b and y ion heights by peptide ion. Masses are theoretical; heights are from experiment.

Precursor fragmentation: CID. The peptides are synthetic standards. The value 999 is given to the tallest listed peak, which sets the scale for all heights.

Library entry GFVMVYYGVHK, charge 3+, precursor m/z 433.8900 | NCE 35
142.589 1 y2++
147.113 7 y1
205.097 189 b2
284.172 2 y2
302.166 5 y5++
304.166 61 b3
383.240 10 y3
383.698 18 y6++
440.262 5 y4
498.752 291 y8++
534.274 11 b5
548.286 999 y9++
603.325 21 y5
697.338 5 b6
766.388 12 y6
860.401 1 b7
865.457 7 y7

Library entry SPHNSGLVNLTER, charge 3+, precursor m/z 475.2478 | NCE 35
175.119 26 y1
185.092 18 b2
203.108 3 y3++
218.601 1 b4++
259.650 35 y4++
262.117 4 b5++
290.627 26 b6++
304.162 169 y2
316.672 273 y5++
322.151 12 b3
347.169 261 b7++
366.206 385 y6++
396.704 38 b8++
405.209 924 y3
422.748 23 y7++
436.194 21 b4
451.259 3 y8++
453.725 292 b9++
510.267 643 b10++
518.293 337 y4
523.226 10 b5
551.796 82 y10++
560.791 82 b11++
580.247 48 b6
620.326 120 y11++
625.312 47 b12++
632.336 999 y5
668.852 11 y12++
693.331 578 b7
731.405 105 y6
792.400 281 b8
844.489 6 y7
901.510 2 y8
906.443 48 b9
988.542 1 y9
1019.527 2 b10
1120.575 1 b11

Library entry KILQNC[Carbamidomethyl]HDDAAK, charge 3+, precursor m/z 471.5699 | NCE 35
145.097 1 y3++
147.113 17 y1
178.139 1 b3++
202.611 1 y4++
218.150 6 y2
242.168 7 b4++
242.186 7 b2
260.124 3 y5++
289.187 47 y3
299.190 9 b5++
328.654 8 y6++
355.270 7 b3
379.205 6 b6++
404.214 20 y4
408.669 21 y7++
447.734 42 b7++
465.690 999 y8++
483.329 7 b4
505.248 16 b8++
519.241 28 y5
529.720 33 y9++
562.761 83 b9++
586.262 222 y10++
597.372 20 b5
598.280 41 b10++
633.798 90 b11++
642.804 227 y11++
656.300 16 y6
757.403 2 b6
816.331 3 y7
894.461 1 b7
930.373 7 y8
1009.488 1 b8
1058.432 1 y9

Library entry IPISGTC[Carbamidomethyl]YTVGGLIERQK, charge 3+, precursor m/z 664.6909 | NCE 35
211.144 32 b2
216.140 4 y3++
275.171 3 y2
324.228 18 b3
337.203 5 y5++
393.745 7 y6++
411.260 16 b4
422.256 7 y7++
431.272 24 y3
450.767 24 y8++
468.282 6 b5
500.301 13 y9++
550.825 4 y10++
560.315 29 y4
569.329 6 b6
632.356 32 y11++
673.399 17 y5
712.372 40 y12++
729.360 9 b7
762.896 51 y13++
786.483 11 y6
791.406 217 y14++
834.922 999 y15++
843.505 15 y7
859.451 15 b16++
891.464 640 y16++
892.423 149 b8
900.526 40 y8
923.480 26 b17++
993.471 8 b9
999.595 8 y9
1092.539 4 b10
1100.642 5 y10
1149.561 3 b11
1206.582 14 b12
1319.666 5 b13
1423.736 1 y12
1432.750 1 b14

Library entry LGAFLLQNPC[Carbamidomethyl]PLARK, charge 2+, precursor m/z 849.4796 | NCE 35
242.150 8 b3
303.214 34 y2
374.251 57 y3
389.218 77 b4
421.239 4 y7++
487.335 11 y4
502.302 185 b5
542.290 32 y9++
584.388 233 y5
598.832 41 y10++
615.386 86 b6
655.374 120 y11++
728.908 173 y12++
743.445 101 b7
744.419 115 y6
764.427 125 y13++
776.427 75 b14++
792.938 116 y14++
841.471 999 y7
857.488 39 b8
954.541 47 b9
955.514 635 y8
1083.573 402 y9
1114.571 84 b10
1196.657 307 y10
1211.624 1 b11
1309.741 73 y11
1324.708 58 b12
1395.745 19 b13
1456.809 12 y12
1551.846 22 b14

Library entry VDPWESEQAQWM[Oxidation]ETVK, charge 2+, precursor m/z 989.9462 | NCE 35
312.155 5 b3
347.229 32 y3
476.271 72 y4
498.235 30 b4
568.774 2 y9++
623.307 144 y5
627.277 161 b5
633.295 2 y10++
714.309 51 b6
741.332 4 y12++
809.386 341 y6
834.372 18 y13++
843.352 171 b7
882.898 999 y14++
937.445 271 y7
940.412 31 y15++
971.411 169 b8
1008.482 284 y8
1042.448 192 b9
1136.541 210 y9
1170.506 180 b10
1265.583 125 y10
1352.615 366 y11
1356.585 98 b11
1481.658 136 y12
1503.621 50 b12
1632.663 24 b13
1667.737 14 y13
1733.711 12 b14
1764.790 5 y14
1832.780 23 b15

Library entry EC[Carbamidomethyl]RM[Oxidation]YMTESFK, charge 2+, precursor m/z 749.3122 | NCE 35
290.081 10 b2
294.181 153 y2
306.155 12 y5++
371.676 20 y6++
378.644 22 b5++
381.213 199 y3
444.164 34 b6++
446.182 135 b3
453.207 23 y7++
494.688 39 b7++
510.256 118 y4
526.725 28 y8++
559.209 122 b8++
593.217 155 b4
604.776 97 y9++
611.304 135 y5
676.259 101 b10++
684.791 999 y10++
742.344 65 y6
756.280 35 b5
887.321 24 b6
905.407 90 y7
988.369 77 b7
1052.443 48 y8
1117.411 190 b8
1204.443 95 b9
1351.512 145 b10
1368.574 28 y10

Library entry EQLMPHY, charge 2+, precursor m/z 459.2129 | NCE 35
182.081 2 y1
258.108 19 b2
274.120 1 y4++
319.140 29 y2
330.662 5 y5++
368.676 4 b6++
371.193 10 b3
394.692 2 y6++
416.193 999 y3
502.233 7 b4
547.233 225 y4
599.286 1 b5
660.317 90 y5
736.345 2 b6
788.376 1 y6

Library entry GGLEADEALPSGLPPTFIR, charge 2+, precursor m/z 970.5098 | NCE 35
288.203 5 y2
357.177 3 b4
428.214 5 b5
435.271 10 y3
494.285 1 y9++
536.319 1 y4
543.241 11 b6
599.353 1 y11++
633.372 18 y5
672.284 15 b7
699.393 3 y13++
730.425 738 y6
743.321 81 b8
792.425 3 y15++
843.509 18 y7
856.405 505 b9
900.530 42 y8
913.488 6 y17++
941.999 1 y18++
953.457 15 b10
987.562 19 y9
1040.490 21 b11
1084.615 999 y10
1097.511 19 b12
1197.699 108 y11
1210.595 490 b13
1268.736 41 y12
1307.648 10 b14
1397.779 19 y13
1404.701 1 b15
1505.748 14 b16
1512.806 12 y14
1583.843 7 y15
1652.817 13 b17
1712.885 1 y16
1765.901 19 b18

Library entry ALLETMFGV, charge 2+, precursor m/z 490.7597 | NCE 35
175.108 122 y2
185.128 25 b2
298.213 69 b3
322.176 376 y3
427.255 979 b4
453.217 377 y4
528.303 236 b5
554.264 999 y5
659.343 267 b6
683.307 50 y6
796.391 42 y7
806.412 154 b7
863.433 146 b8

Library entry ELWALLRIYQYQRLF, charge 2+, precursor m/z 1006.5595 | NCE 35
429.213 41 b3
435.271 40 y3
498.305 4 b8++
500.250 88 b4
563.330 42 y4
565.803 5 y8++
613.334 50 b5
643.854 15 y9++
643.866 15 b10++
700.396 50 y10++
725.398 27 b11++
726.393 175 y5
726.419 175 b6
756.938 40 y11++
789.427 1 b12++
792.456 84 y12++
854.452 119 y6
867.478 999 b13++
882.520 201 b7
885.496 98 y13++
924.020 349 b14++
942.038 910 y14++
995.604 51 b8

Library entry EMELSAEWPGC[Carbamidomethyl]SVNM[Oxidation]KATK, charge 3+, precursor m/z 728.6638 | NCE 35
261.090 10 b2
319.198 3 y3
354.689 4 y6++
390.133 19 b3
404.223 2 y7++
447.293 10 y4
447.739 10 y8++
503.217 14 b4
527.755 10 y9++
556.265 12 y10++
590.249 20 b5
594.328 4 y5
604.792 270 y11++
661.286 24 b6
697.831 229 y12++
708.371 22 y6
762.353 371 y13++
790.329 19 b7
797.871 570 y14++
807.439 4 y7
841.387 999 y15++
962.451 204 y17++
968.916 8 b17++
976.408 11 b8
1019.439 7 b18++
1027.971 9 y18++
1054.502 2 y9
1111.523 1 y10
1130.482 1 b10
1208.576 4 y11
1394.656 1 y12